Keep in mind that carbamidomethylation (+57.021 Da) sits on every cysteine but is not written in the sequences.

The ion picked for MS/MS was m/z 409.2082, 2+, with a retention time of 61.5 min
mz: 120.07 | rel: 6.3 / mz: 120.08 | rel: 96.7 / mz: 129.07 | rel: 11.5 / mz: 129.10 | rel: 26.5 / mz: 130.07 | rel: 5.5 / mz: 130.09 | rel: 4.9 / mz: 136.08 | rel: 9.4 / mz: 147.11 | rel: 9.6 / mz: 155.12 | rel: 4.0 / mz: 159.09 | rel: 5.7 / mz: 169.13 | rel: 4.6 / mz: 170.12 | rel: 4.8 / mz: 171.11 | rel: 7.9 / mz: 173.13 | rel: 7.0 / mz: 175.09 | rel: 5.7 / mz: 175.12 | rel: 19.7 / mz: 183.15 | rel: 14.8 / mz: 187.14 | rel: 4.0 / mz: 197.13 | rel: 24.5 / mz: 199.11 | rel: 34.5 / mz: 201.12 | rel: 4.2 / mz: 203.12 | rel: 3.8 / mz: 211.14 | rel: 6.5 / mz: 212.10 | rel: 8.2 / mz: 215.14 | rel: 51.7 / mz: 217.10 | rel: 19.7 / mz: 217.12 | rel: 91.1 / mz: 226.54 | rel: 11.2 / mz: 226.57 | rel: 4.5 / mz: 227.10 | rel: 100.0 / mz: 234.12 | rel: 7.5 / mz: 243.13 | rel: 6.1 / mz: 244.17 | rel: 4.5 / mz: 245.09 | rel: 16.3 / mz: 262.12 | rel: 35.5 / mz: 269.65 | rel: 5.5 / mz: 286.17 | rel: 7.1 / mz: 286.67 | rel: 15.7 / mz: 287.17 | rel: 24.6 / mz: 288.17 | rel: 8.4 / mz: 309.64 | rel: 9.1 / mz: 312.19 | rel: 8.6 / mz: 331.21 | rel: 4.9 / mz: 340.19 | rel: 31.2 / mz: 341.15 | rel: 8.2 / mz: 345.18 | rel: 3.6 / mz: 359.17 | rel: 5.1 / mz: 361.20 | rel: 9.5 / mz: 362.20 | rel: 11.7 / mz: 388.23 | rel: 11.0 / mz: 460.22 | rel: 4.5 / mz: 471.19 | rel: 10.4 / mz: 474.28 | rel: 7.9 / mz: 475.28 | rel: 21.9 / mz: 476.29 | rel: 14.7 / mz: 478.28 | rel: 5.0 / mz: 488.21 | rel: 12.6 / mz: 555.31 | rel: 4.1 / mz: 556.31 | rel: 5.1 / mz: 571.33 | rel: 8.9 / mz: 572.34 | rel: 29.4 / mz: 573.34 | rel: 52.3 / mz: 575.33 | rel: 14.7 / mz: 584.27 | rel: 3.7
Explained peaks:
120.07 y1 +T
217.12 y2 +P
262.12 b2 +FN
359.17 b3 +P
488.21 b4 +E
199.11 y2-H2O
312.19 y3-H2O
245.09 b2-NH3
471.19 b4-NH3
584.27 b5-NH3
234.12 a2
460.22 a4
340.19 internal PEI
341.15 internal NPE
120.08 imm. F
Candidate sequences:
1) FNPEIPT	probable, 95%
Modifications: none
Chemical formula: C38H56N8O12
Calculated mass: 816.4018 Da
Mass error: +0.1 ppm
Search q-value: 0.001
From protein: Aspartate carbamoyltransferase (Ferpe_0278, H9UA76)

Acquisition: organism=Fervidobacterium pennivorans DSM 9078. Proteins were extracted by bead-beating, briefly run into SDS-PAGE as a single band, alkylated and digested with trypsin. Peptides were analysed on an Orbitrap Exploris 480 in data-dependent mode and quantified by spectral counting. Experimental condition: strain: DSM 9078; genome: CP003260. enzyme=trypsin. Instrument for these spectra: Orbitrap Exploris 480.